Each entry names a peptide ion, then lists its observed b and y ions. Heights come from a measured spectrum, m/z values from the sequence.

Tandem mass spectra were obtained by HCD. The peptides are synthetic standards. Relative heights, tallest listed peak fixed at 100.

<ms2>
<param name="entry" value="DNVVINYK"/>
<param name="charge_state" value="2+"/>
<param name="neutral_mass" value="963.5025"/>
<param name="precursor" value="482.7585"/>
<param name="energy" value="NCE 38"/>
<masses>147.113 230.077 310.176 329.146 424.219 537.303 636.372 735.440</masses>
<heights>40.99 100.00 52.00 11.00 49.00 50.00 29.00 6.00</heights>
<assignment>"y1" "b2" "y2" "b3" "y3" "y4" "y5" "y6"</assignment>
</ms2>

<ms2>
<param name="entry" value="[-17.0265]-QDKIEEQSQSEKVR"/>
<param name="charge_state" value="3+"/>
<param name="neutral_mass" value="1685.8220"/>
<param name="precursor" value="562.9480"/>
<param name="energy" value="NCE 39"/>
<masses>175.119 201.645 227.066 274.187 309.682 355.161 373.711 402.282 417.227 468.245 471.214 481.257 531.325 545.778 597.288 610.299 618.357 666.841 726.330 746.416 833.448 854.389 941.421 961.506 1090.549</masses>
<heights>34.01 2.00 3.00 18.99 7.00 13.00 3.00 34.01 8.00 48.00 2.00 3.00 27.00 3.00 30.00 9.00 100.00 3.00 18.01 29.00 46.00 6.00 3.00 8.00 4.00</heights>
<assignment>"y1" "y3++" "b2" "y2" "y5++" "b3" "y6++" "y3" "y7++" "b4" "b8++" "y8++" "y4" "y9++" "b5" "y10++" "y5" "y11++" "b6" "y6" "y7" "b7" "b8" "y8" "y9"</assignment>
</ms2>

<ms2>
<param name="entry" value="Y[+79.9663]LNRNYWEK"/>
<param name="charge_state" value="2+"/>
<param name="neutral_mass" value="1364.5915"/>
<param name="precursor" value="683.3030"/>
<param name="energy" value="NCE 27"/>
<masses>147.113 276.155 357.121 452.689 462.235 505.246 545.729 561.788 610.250 625.298 627.265 739.341 741.308 895.442 904.371 1009.485 1090.451 1219.493</masses>
<heights>62.99 50.98 4.00 4.00 32.01 20.00 12.00 8.00 12.00 12.00 12.00 9.00 22.00 4.00 85.99 7.00 98.00 100.00</heights>
<assignment>"y1" "y2" "b2" "b6++" "y3" "y7++" "b7++" "y8++" "b8++" "y4" "b4" "y5" "b5" "y6" "b6" "y7" "b7" "b8"</assignment>
</ms2>

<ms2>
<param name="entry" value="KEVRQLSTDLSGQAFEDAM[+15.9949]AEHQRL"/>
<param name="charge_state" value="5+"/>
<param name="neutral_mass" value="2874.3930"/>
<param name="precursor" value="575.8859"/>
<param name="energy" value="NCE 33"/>
<masses>132.102 258.145 277.164 288.203 357.213 377.204 377.732 416.262 419.898 421.248 450.721 454.875 471.772 486.240 505.270 513.314 529.285 543.753 553.320 585.828 608.275 629.344 657.854 681.809 717.328 721.884 753.400 757.402 809.868 841.489 900.436 971.473 1057.564 1086.500</masses>
<heights>23.00 3.00 3.00 12.00 1.00 4.00 2.00 18.99 3.00 4.00 8.00 7.00 6.00 18.99 3.00 1.00 100.00 38.99 23.00 37.99 45.00 28.00 14.00 34.01 23.00 21.00 16.00 12.00 2.00 2.00 4.00 3.00 6.00 3.00</heights>
<assignment>"y1" "b2" "y4++" "y2" "b3" "y6++" "b6++" "y3" "b11+++" "b7++" "y7++" "y11+++" "b8++" "y8++" "b14+++" "b4" "b9++" "y9++" "y4" "b10++" "y10++" "b11++" "b12++" "y11++" "y12++" "b13++" "y6" "b14++" "y14++" "b7" "y7" "y8" "b9" "y9"</assignment>
</ms2>

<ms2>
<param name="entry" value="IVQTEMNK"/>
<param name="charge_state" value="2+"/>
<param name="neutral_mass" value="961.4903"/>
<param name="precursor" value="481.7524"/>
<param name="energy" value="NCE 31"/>
<masses>147.113 213.160 261.156 341.218 375.676 392.196 425.210 521.239 622.286 750.345 849.413</masses>
<heights>9.00 42.99 31.01 7.00 2.00 33.01 2.00 18.01 62.01 100.00 47.00</heights>
<assignment>"y1" "b2" "y2" "b3" "y6++" "y3" "y7++" "y4" "y5" "y6" "y7"</assignment>
</ms2>

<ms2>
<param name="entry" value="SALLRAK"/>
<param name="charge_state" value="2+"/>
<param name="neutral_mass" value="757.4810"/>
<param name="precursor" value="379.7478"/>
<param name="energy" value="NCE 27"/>
<masses>147.113 159.076 218.150 272.160 300.713 336.232 374.251 487.335 541.346 600.419 612.383 671.456</masses>
<heights>5.00 37.99 2.00 10.00 47.00 26.00 15.00 62.99 3.00 100.00 3.00 11.00</heights>
<assignment>"y1" "b2" "y2" "b3" "y5++" "y6++" "y3" "y4" "b5" "y5" "b6" "y6"</assignment>
</ms2>

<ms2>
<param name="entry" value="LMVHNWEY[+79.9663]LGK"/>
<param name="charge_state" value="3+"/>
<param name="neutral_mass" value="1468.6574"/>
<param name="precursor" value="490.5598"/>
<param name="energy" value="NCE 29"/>
<masses>147.113 204.134 245.132 317.218 438.189 481.259 560.248 563.740 595.302 613.274 678.794 689.291 781.381 875.370 910.424 989.413 1126.472 1153.454</masses>
<heights>24.00 21.00 10.00 13.00 4.00 5.00 31.01 100.00 4.00 77.00 91.99 18.99 4.00 23.00 2.00 52.98 8.00 5.00</heights>
<assignment>"y1" "y2" "b2" "y3" "y6++" "b4" "y4" "y8++" "b5" "y9++" "y10++" "y5" "b6" "y6" "b7" "y7" "y8" "b8"</assignment>
</ms2>

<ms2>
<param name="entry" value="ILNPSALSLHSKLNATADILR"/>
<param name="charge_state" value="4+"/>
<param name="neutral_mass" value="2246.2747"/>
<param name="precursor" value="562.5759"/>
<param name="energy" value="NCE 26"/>
<masses>175.119 227.175 341.218 401.287 513.626 516.314 551.321 575.000 587.351 601.349 604.011 631.367 636.362 669.878 674.376 688.399 712.071 726.420 759.436 769.936 826.478 861.997 873.479 905.513 954.039 986.563</masses>
<heights>1.03 30.93 11.34 3.09 1.03 3.09 1.03 2.06 5.15 4.12 6.19 3.09 100.00 8.25 79.39 6.19 9.28 3.09 4.12 10.31 8.25 6.19 4.12 8.25 6.19 2.06</heights>
<assignment>"y1" "b2" "b3" "y3" "y14+++" "y4" "y15+++" "y16+++" "y5" "y11++" "y17+++" "b12++" "y18+++" "y12++" "y19+++" "y6" "y20+++" "y13++" "y7" "y14++" "y15++" "y16++" "y8" "y17++" "y18++" "y9"</assignment>
</ms2>

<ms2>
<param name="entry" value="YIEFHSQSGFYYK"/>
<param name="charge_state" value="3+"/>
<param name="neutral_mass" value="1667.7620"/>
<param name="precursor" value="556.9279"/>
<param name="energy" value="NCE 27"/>
<masses>147.113 277.155 310.176 473.239 558.759 620.308 632.293 677.329 696.815 753.357 764.361 892.420 979.452 1116.511 1196.537 1359.600</masses>
<heights>7.00 14.00 8.00 5.00 31.01 2.00 21.00 4.00 100.00 52.00 8.00 4.00 17.00 3.00 2.00 1.00</heights>
<assignment>"y1" "b2" "y2" "y3" "y9++" "y4" "y10++" "y5" "y11++" "y12++" "y6" "y7" "y8" "y9" "b10" "b11"</assignment>
</ms2>

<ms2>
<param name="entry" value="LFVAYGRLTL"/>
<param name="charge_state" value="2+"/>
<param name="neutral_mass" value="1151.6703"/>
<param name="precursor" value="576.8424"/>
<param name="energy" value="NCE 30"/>
<masses>132.102 261.160 360.228 361.713 431.265 446.766 502.335 559.356 722.420 793.457 807.451 892.525 920.535 1021.583 1039.594</masses>
<heights>14.00 99.02 23.00 4.00 7.00 2.00 5.00 41.99 62.01 100.00 3.00 93.99 2.00 3.00 10.00</heights>
<assignment>"y1" "b2" "b3" "y6++" "b4" "y8++" "y4" "y5" "y6" "y7" "b7" "y8" "b8" "b9" "y9"</assignment>
</ms2>